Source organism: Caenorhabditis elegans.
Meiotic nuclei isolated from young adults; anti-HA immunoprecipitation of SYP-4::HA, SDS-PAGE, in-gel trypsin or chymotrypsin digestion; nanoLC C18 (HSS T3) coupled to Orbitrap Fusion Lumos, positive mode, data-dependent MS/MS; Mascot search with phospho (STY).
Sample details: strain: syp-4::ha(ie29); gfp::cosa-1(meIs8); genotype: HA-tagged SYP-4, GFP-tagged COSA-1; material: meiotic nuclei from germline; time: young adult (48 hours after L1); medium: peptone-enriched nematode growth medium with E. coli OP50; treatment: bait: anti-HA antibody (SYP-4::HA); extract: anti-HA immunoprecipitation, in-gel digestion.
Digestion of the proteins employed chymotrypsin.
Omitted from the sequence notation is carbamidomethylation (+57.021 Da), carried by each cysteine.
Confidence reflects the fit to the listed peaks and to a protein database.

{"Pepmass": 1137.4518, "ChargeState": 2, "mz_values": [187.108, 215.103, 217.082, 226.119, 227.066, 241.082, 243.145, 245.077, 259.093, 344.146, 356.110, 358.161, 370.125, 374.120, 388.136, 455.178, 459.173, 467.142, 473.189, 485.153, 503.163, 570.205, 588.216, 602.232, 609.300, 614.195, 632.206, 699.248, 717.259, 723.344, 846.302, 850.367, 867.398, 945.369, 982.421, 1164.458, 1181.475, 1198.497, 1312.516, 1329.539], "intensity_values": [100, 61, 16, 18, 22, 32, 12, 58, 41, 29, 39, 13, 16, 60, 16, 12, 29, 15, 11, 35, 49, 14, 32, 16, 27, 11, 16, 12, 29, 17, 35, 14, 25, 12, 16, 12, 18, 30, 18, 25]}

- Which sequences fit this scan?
  - DVEDEEEVMSEN[+0.9840]GSNKSNNF: 99%

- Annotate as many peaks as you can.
  - a2+, 187.11
- b2+, 215.10
- EDE internal, 374.12
- ED internal, 245.08
- EDEE internal, 503.16
- EE internal, 259.09
- EDE-H2O internal, 356.11
- b7+, 846.30
- EE-H2O internal, 241.08
- b5+, 588.22
- y11+, 1198.50
- b3+, 344.15
- b6+, 717.26
- b4+, 459.17
- y5+, 609.30
- y8+, 867.40
- y12+, 1329.54
- ED-H2O internal, 227.07
- y12-NH3+, 1312.52
- y11-NH3+, 1181.48
- y6+, 723.34
- EEE internal, 388.14
- y9+, 982.42
- SE internal, 217.08
- EEE-H2O internal, 370.13
- y8-NH3+, 850.37
- b5-H2O+, 570.21
- EEV internal, 358.16
- NK internal, 243.15
- b6-H2O+, 699.25
- b8+, 945.37
- VEDE internal, 473.19

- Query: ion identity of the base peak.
  m/z 187.108 = a2+; the first 2 residues (DV), charge 1+, minus CO.

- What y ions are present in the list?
  y5, y6, y8, y9, y11 and y12.

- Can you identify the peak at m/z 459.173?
  m/z 459.173 is b4+: the first 4 residues (DVED), charge 1+.